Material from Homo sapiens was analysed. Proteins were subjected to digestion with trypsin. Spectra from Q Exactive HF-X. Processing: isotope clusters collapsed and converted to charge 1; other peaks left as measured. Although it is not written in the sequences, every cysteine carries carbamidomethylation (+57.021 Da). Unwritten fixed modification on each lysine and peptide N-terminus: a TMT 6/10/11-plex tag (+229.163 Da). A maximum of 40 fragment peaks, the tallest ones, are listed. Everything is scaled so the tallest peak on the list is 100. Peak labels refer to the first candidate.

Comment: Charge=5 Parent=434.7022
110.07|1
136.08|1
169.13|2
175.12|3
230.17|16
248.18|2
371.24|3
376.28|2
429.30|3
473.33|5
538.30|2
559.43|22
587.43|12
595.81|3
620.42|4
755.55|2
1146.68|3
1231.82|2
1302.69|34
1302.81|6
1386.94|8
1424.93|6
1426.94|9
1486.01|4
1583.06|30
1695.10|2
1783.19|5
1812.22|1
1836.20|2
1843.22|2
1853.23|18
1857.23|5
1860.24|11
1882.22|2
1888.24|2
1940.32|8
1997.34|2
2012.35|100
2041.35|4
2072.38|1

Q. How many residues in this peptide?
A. Number of residues: 10.

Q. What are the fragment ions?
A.
376.28,y1+
473.33,y2+
1386.94,y7+
1486.01,y8+
1583.06,y9+
587.43,b1+
559.43,a1+
755.55,a3+
230.17,whole tag

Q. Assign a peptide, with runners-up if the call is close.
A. KPVGAAKKPK
Conf.: almost certain, 99%

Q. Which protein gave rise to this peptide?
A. Histone H1.2 (H1-2, P16403), residues 130 to 139.

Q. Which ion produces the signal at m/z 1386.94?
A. The ion y7+ gives the peak at m/z 1386.94; it corresponds to the last 7 residues (GAAKKPK), charge 1+.